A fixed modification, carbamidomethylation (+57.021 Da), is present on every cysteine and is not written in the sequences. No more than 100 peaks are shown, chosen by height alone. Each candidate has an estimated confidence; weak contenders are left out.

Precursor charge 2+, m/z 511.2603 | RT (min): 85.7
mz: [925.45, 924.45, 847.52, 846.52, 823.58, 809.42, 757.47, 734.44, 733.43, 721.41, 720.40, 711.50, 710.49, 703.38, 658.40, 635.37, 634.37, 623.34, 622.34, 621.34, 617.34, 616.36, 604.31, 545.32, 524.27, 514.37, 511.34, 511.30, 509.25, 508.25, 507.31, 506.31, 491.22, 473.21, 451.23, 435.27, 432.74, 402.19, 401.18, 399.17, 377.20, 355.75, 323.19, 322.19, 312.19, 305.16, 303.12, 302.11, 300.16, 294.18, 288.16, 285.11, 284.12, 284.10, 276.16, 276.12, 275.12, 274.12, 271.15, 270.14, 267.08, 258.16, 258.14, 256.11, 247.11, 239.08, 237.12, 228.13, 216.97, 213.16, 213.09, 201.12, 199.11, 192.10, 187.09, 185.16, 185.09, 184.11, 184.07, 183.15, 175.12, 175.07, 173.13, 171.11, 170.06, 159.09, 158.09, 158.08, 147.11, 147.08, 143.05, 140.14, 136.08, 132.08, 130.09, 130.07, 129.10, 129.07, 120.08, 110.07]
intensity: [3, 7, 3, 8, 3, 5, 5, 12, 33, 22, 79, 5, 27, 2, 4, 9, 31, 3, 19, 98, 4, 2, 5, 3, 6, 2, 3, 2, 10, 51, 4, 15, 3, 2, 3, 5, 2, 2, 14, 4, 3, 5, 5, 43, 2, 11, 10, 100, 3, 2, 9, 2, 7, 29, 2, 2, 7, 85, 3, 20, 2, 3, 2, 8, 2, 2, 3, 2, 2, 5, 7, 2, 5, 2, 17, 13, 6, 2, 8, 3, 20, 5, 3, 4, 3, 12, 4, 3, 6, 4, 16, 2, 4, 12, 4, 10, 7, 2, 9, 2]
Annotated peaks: {"120.08": "Imm-F", "158.09": "y1-NH3", "159.09": "Imm-W", "171.11": "int LG", "175.12": "y1", "185.16": "int VL-CO", "213.16": "int VL", "274.12": "a2", "275.12": "a2 isotope", "284.10": "b2-H2O", "285.11": "b2-H2O isotope", "300.16": "int LGE", "302.11": "b2", "303.12": "b2 isotope", "305.16": "y2-NH3", "322.19": "y2", "323.19": "y2 isotope", "401.18": "b3", "402.19": "b3 isotope", "451.23": "y3", "491.22": "y4-NH3", "508.25": "y4", "509.25": "y4 isotope", "604.31": "y5-NH3", "621.34": "y5", "622.34": "y5 isotope", "623.34": "y5 2nd isotope", "703.38": "y6-NH3", "720.40": "y6", "721.41": "y6 isotope"}
Peptide candidates:
1. DWVLGEFR (99%)
Modified residues: none; Elemental formula: C48H68N12O13; Theoretical neutral mass: 1020.5029 Da; Precursor mass error: +3.1 ppm; Intensity explained: 61%; Protein: ATP-dependent RNA helicase DBP2-A (A0A0F7SPJ4); Species: Phaffia rhodozyma; Precursor neutral mass: 1020.506 Da; Order not fixed by the main ion series: D1-W2
Probable co-eluting peptide: SSIVQALFR, 2+, precursor 510.80. Ions: b2 175.07, b3 288.16, y3 435.27, y4 506.31, y5 634.37, y6 733.43, y7 846.52

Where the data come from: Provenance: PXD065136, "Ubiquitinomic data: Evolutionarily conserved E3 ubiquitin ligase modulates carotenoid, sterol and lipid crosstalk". The sample was obtained from Phaffia rhodozyma. The sample: strain: CBS 6938; genotype: wild type; material: cells; time: 12 h culture; extract: K-ε-GG ubiquitin remnant peptide enrichment. Proteolysis was carried out with trypsin. Fragment spectra were generated by HCD and measured on Q Exactive HF-X.